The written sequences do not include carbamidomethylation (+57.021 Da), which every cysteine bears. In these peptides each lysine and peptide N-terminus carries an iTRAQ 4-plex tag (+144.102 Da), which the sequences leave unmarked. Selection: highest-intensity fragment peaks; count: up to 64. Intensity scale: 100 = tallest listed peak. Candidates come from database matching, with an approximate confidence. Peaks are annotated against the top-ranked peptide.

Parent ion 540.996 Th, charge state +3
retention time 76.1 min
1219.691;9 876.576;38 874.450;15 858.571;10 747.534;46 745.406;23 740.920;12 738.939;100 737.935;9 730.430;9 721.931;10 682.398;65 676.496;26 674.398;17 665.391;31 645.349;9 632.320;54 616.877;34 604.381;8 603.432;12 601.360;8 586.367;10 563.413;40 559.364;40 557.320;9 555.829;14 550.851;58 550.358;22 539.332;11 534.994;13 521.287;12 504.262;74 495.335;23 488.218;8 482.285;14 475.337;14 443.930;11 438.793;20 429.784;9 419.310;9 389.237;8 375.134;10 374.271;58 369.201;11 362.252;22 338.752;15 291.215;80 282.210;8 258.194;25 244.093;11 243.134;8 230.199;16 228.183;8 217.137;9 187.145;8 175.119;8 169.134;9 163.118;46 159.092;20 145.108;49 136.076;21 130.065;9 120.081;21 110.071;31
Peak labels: 291.215: y1, 563.413: y2, 282.210: y2^2, 676.496: y3, 338.752: y3^2, 747.534: y4, 374.271: y4^2, 876.576: y5, 438.793: y5^2, 495.335: y6^2, 559.364: y7^2, 616.877: y8^2, 682.398: y9^2, 258.194: b1, 389.237: b2, 504.262: b3, 632.320: b4, 745.406: b5, 874.450: b6, 858.571: y5-H2O, 429.784: y5-H2O^2, 550.358: y7-H2O^2, 550.851: y7-NH3^2, 230.199: a1, 534.994: p-H2O^3, 243.134: int. LE, 244.093: int. DQ, 375.134: int. MDQ, 488.218: int. MDQL, 586.367: int. EALK, 145.108: whole tag
Putative peptide: LMDQLEALKK
How sure: 0.99
Mods: only the fixed ones; Calculated monoisotopic mass: 1619.9646 Da; Intensity explained: 62%; Backbone bonds with an ion: 9 of 9; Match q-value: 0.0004

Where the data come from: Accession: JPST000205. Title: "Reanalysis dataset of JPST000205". organism=Homo sapiens. The sample: strain: HCT116; material: cells; health: colorectal cancer; itraq mix: metastatic clone (116, 117) vs non-metastatic parent clone (114, 115). The sample was digested using trypsin. Note that the instrument was LTQ Orbitrap Velos.